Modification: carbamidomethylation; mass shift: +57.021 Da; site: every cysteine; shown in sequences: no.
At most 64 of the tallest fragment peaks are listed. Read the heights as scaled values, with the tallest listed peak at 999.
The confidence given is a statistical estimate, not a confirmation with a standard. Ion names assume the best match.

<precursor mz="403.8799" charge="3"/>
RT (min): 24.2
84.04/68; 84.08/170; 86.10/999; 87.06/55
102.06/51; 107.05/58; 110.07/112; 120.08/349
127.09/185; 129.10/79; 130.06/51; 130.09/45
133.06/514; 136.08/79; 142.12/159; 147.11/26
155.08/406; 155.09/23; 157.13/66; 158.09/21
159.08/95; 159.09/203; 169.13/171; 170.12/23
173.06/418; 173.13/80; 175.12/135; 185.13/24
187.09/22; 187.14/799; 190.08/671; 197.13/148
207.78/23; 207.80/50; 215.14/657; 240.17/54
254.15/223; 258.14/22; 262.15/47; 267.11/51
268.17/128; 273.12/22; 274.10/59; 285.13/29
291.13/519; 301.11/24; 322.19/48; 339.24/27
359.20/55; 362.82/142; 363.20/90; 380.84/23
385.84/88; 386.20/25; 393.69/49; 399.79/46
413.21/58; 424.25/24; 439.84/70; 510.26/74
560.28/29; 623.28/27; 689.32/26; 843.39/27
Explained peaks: 147.11: y1 +K | 413.21: y3 +HE | 560.28: y4 +F | 689.32: y5 +E | 393.69: y6^2+ +P | 843.39: y7 +G | 155.08: b2 +(+26.02)-AG | 268.17: b3 +L | 424.25: b5 +VG | 129.10: y1-H2O | 130.09: y1-NH3 | 258.14: y2-H2O | 127.09: a2 | 240.17: a3 | 254.15: VGP internal | 84.04: imm E-H2O | 84.08: imm K-NH3 | 86.10: imm L/I | 102.06: imm E | 110.07: imm H | 120.08: imm F
Hits:
1. (+26.02)-AGLVGPEFHEK (0.60)

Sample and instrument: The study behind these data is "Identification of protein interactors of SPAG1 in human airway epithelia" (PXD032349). The sample is from Homo sapiens. The proteins were cleaved with trypsin. Instrument: Q Exactive HF (fragmentation by HCD).